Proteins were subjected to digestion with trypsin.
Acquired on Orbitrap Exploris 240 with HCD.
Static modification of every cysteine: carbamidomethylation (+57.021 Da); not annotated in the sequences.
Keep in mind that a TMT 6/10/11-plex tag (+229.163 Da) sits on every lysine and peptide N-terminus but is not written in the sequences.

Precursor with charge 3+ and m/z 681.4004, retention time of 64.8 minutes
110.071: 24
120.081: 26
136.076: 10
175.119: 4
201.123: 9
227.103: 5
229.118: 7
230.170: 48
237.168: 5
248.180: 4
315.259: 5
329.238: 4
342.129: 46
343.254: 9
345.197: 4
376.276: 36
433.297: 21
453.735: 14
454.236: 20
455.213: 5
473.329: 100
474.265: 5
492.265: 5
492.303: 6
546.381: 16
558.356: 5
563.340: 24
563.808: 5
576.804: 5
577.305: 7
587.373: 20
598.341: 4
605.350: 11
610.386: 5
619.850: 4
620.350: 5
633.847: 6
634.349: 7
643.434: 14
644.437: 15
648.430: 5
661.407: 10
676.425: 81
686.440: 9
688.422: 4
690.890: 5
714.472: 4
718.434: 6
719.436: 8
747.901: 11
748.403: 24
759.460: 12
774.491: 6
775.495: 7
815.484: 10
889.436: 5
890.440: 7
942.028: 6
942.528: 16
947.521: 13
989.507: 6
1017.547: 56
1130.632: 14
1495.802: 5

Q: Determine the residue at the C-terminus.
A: It is lysine (K).

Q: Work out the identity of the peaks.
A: 376.28 y1+, 473.33 y2+, 237.17 y2++, 610.39 y3+, 343.25 b1+, 587.37 b3+, 688.42 b4+, 759.46 b5+, 947.52 b7+, 315.26 a1+, 110.07 imm. H, 120.08 imm. F, 230.17 cleaved tag

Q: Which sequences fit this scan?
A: LPFTAMGVSSVIHPK (near certain, 99%)
Likely co-fragmented peptide: DFLIPIGK (2+), giving 433.30 y2+, 492.27 b2+, 546.38 y3+, 605.35 b3+, 643.43 y4+, 718.43 b4+, 815.48 b5+